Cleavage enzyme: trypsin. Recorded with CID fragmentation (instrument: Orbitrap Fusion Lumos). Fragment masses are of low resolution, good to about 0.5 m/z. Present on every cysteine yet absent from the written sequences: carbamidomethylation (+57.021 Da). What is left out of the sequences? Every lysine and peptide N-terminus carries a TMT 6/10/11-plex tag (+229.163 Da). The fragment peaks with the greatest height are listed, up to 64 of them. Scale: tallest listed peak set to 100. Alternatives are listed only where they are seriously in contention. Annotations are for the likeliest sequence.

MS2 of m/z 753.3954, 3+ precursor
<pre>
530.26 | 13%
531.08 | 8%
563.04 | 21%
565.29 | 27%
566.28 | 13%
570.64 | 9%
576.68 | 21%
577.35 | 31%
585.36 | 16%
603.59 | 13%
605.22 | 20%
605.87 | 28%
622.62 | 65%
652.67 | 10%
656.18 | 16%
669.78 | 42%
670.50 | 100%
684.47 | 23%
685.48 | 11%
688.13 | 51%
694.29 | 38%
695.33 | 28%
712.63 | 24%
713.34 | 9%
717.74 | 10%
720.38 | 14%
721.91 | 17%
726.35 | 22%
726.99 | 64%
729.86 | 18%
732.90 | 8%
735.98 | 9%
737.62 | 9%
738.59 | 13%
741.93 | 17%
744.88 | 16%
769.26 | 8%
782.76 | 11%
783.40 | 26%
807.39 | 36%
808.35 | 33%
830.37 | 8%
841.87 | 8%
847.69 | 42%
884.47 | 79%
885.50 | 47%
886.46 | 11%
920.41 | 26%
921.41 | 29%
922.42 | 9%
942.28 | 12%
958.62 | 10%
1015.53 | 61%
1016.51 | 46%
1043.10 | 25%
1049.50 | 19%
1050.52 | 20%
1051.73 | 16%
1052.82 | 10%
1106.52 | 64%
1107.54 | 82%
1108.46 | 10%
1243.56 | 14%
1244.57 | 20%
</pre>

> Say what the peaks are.
m/z 565.29: y4
m/z 566.28: y4 13C
m/z 585.36: b3
m/z 605.22: b9²⁺
m/z 622.62: y10²⁺
m/z 669.78: b10²⁺
m/z 684.47: b4
m/z 685.48: b4 13C
m/z 688.13: y11²⁺
m/z 694.29: y5
m/z 726.35: b11²⁺
m/z 783.40: b12²⁺
m/z 807.39: y6
m/z 847.69: b13²⁺
m/z 884.47: b6
m/z 885.50: b6 13C
m/z 920.41: y7
m/z 958.62: y16²⁺
m/z 1015.53: b7
m/z 1016.51: b7 13C
m/z 1049.50: y8
m/z 1106.52: y9
m/z 1243.56: y10

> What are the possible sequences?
{"LIEVAEMHGELIEFNER": "very strong, 99%"}

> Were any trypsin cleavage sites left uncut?
It has none.